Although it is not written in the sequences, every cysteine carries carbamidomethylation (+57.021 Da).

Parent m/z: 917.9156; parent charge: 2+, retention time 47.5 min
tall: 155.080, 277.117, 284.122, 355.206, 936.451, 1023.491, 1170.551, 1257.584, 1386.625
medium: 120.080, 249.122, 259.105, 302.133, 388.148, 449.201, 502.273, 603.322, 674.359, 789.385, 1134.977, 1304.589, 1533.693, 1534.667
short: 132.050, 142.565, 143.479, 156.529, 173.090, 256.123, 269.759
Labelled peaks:
- y3, 355.206
- y4, 502.273
- y5, 603.322
- y6, 674.359
- y7, 789.385
- y8, 936.451
- y9, 1023.491
- y10, 1170.551
- y11, 1257.584
- y12, 1386.625
- y13, 1533.693
- b2, 173.090
- b3, 302.133
- b4, 449.201
- b2-18, 155.080
- b3-18, 284.122
- internal TF, 249.122
- internal EF-18, 259.105
- internal EF, 277.117
- imm(F), 120.080
Interpretation: ATEFESFSFDATFHAK [0.99]
Error: -2.4 ppm; Explained intensity: 88%; Order not fixed by the main ion series: A1-T2, H14-K16

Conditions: The sample derives from Homo sapiens. Note that fragmentation was by HCD.